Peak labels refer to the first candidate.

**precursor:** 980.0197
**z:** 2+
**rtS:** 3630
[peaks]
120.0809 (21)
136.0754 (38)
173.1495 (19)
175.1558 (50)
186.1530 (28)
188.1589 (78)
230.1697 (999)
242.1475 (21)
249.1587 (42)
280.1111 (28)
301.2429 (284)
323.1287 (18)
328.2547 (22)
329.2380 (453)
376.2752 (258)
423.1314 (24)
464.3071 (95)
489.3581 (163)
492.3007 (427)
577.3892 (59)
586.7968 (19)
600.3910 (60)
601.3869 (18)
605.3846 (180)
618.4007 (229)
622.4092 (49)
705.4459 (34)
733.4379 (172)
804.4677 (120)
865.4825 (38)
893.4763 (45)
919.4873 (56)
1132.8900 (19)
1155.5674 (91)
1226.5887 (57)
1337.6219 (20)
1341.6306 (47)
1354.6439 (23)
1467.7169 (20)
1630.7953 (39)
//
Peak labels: 376.2752 is y1 +K[TMT6plex], 489.3581 is y2 +L, 618.4007 is y3 +E, 804.4677 is y5 +AD, 919.4873 is y6 +D, 1354.6439 is y9 +QC[Carbamidomethyl]F, 1630.7953 is y11 +YL, 329.2380 is b1 +[TMT6plex]-V, 492.3007 is b2 +Y, 605.3846 is b3 +L, 733.4379 is b4 +Q, 893.4763 is b5 +C[Carbamidomethyl], 1155.5674 is b7 +FD, 1341.6306 is b9 +AD, 600.3910 is y3-H2O, 1337.6219 is y9-NH3, 301.2429 is a1, 464.3071 is a2, 577.3892 is a3, 705.4459 is a4, 865.4825 is a5, 242.1475 is int. LQ, 423.1314 is int. C[Carbamidomethyl]FD, 120.0809 is F immonium, 136.0754 is Y immonium, 230.1697 is cleaved tag
Putative peptide: [TMT6plex]-VYLQC[Carbamidomethyl]FDADELK[TMT6plex] [99%]
Modifications: a TMT 6/10/11-plex tag on the N-terminus, carbamidomethylation on C5 and a TMT 6/10/11-plex tag on K12
Elemental formula: C83[13C]8H141N17[15N]2O26S
Calculated monoisotopic mass: 1958.0225 Da
Mass error: +1.2 ppm
Matched intensity: 90%
Cleavages seen: 10 of 11
Measured neutral mass: 1958.025 Da

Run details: Protease: trypsin.